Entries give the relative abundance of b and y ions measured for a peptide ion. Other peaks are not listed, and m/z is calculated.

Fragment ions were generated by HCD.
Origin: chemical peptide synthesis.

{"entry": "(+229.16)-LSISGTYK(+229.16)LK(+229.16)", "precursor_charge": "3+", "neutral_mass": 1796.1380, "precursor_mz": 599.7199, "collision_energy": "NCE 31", "peaks": [[343.2543, 370, "b1"], [376.2757, 220, "y1"], [423.8125, 100, "y3(2+)"], [430.2863, 150, "b2"], [489.3598, 170, "y2"], [505.3441, 130, "y4(2+)"], [543.3704, 130, "b3"], [555.8680, 30, "y5(2+)"], [584.3787, 140, "y6(2+)"], [627.8947, 390, "y7(2+)"], [630.4024, 60, "b4"], [654.9000, 260, "b8(2+)"], [684.4368, 250, "y8(2+)"], [687.4238, 50, "b5"], [711.4421, 200, "b9(2+)"], [727.9528, 999, "y9(2+)"], [788.4716, 50, "b6"], [846.6177, 40, "y3"], [951.5349, 50, "b7"], [1009.6810, 40, "y4"], [1167.7501, 30, "y6"], [1254.7822, 50, "y7"]]}

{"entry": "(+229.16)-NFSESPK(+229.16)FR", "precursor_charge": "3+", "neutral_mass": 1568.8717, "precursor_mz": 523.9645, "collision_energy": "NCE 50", "peaks": [[175.1190, 789, "y1"], [322.1874, 150, "y2"], [344.2131, 999, "b1"], [388.7527, 50, "y4(2+)"], [432.2687, 60, "y5(2+)"], [491.2816, 539, "b2"], [540.3060, 20, "y7(2+)"], [578.3136, 400, "b3"], [707.3562, 330, "b4"], [794.3882, 160, "b5"], [863.5300, 60, "y5"], [891.4410, 20, "b6"], [992.5726, 30, "y6"], [1079.6046, 60, "y7"], [1226.6731, 30, "y8"]]}

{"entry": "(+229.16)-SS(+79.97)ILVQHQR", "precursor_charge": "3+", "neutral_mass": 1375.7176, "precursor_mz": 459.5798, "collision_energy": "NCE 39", "peaks": [[175.1190, 759, "y1"], [220.6219, 210, "y3(2+)"], [303.1775, 410, "y2"], [317.2022, 170, "b1"], [334.1854, 50, "y5(2+)"], [440.2365, 799, "y3"], [484.2006, 230, "b2"], [568.2950, 999, "y4"], [597.2847, 100, "b3"], [667.3634, 679, "y5"], [710.3687, 260, "b4"], [780.4475, 80, "y6"]]}

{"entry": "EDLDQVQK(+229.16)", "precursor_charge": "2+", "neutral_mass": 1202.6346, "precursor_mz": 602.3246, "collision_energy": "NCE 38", "peaks": [[245.0768, 300, "b2"], [358.1609, 40, "b3"], [376.2757, 490, "y1"], [473.1878, 50, "b4"], [504.3343, 999, "y2"], [601.2464, 40, "b5"], [603.4027, 440, "y3"], [731.4613, 130, "y4"], [846.4882, 130, "y5"], [959.5723, 10, "y6"]]}

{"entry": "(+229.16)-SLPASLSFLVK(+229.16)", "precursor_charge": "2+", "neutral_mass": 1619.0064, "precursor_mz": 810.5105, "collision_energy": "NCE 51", "peaks": [[317.2022, 999, "b1"], [376.2757, 200, "y1"], [430.2863, 330, "b2"], [475.3441, 90, "y2"], [527.3391, 30, "b3"], [588.4282, 30, "y3"], [598.3762, 80, "b4"], [685.4082, 80, "b5"], [735.4966, 10, "y4"], [798.4922, 20, "b6"], [885.5243, 20, "b7"]]}

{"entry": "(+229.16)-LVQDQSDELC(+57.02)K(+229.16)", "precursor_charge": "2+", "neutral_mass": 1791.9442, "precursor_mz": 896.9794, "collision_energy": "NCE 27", "peaks": [[343.2543, 740, "b1"], [376.2757, 351, "y1"], [442.3227, 703, "b2"], [536.3064, 314, "y2"], [570.3813, 314, "b3"], [649.3904, 240, "y3"], [685.4082, 999, "b4"], [725.8559, 19, "y10(2+)"], [778.4330, 611, "y4"], [813.4668, 148, "b5"], [893.4600, 111, "y5"], [900.4988, 74, "b6"], [980.4920, 166, "y6"], [1015.5258, 407, "b7"], [1108.5505, 444, "y7"], [1144.5684, 130, "b8"], [1223.5775, 204, "y8"], [1257.6525, 74, "b9"], [1351.6361, 185, "y9"], [1417.6831, 55, "b10"], [1450.7045, 185, "y10"]]}

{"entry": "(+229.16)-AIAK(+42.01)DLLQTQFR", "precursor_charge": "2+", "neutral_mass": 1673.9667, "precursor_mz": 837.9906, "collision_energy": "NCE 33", "peaks": [[175.1190, 320, "y1"], [301.2073, 999, "b1"], [322.1874, 100, "y2"], [414.2914, 739, "b2"], [442.2762, 100, "b6(2+)"], [450.2459, 80, "y3"], [485.3285, 360, "b3"], [498.8182, 50, "b7(2+)"], [551.2936, 140, "y4"], [562.8475, 10, "b8(2+)"], [613.3713, 50, "b9(2+)"], [655.4340, 200, "b4"], [679.3522, 120, "y5"], [750.9348, 20, "b11(2+)"], [770.4610, 779, "b5"], [792.4363, 120, "y6"], [883.5450, 260, "b6"], [905.5203, 529, "y7"], [996.6291, 180, "b7"], [1020.5472, 160, "y8"], [1124.6876, 80, "b8"], [1190.6528, 90, "y9"], [1225.7354, 20, "b9"], [1261.6899, 200, "y10"], [1353.7939, 10, "b10"], [1374.7739, 130, "y11"], [1500.8623, 20, "b11"]]}

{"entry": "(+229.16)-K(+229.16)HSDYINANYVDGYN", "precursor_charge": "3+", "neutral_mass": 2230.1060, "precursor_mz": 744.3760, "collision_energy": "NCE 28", "peaks": [[133.0608, 180, "y1"], [296.1241, 110, "y2"], [353.1456, 30, "y3"], [463.7766, 80, "b4(2+)"], [468.1725, 50, "y4"], [545.3083, 60, "b5(2+)"], [567.2409, 30, "y5"], [587.4281, 20, "b1"], [601.8503, 140, "b6(2+)"], [658.8718, 180, "b7(2+)"], [694.3903, 260, "b8(2+)"], [730.3043, 10, "y6"], [751.4118, 999, "b9(2+)"], [832.9435, 679, "b10(2+)"], [882.4777, 220, "b11(2+)"], [926.5460, 30, "b4"], [939.9911, 210, "b12(2+)"], [968.5019, 330, "b13(2+)"], [1050.0336, 20, "b14(2+)"], [1202.6934, 10, "b6"]]}

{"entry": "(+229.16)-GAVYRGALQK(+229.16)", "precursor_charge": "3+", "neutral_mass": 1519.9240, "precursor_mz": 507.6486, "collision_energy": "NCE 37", "peaks": [[252.6708, 40, "y2(2+)"], [287.1917, 90, "b1"], [309.2128, 40, "y3(2+)"], [358.2288, 240, "b2"], [376.2757, 999, "y1"], [388.7345, 290, "b5(2+)"], [451.2927, 60, "y6(2+)"], [457.2972, 589, "b3"], [504.3343, 809, "y2"], [509.3058, 100, "b8(2+)"], [532.8243, 60, "y7(2+)"], [573.3351, 150, "b9(2+)"], [617.4184, 390, "y3"], [617.8771, 130, "y9(2+)"], [620.3605, 230, "b4"], [688.4555, 100, "y4"], [745.4769, 420, "y5"]]}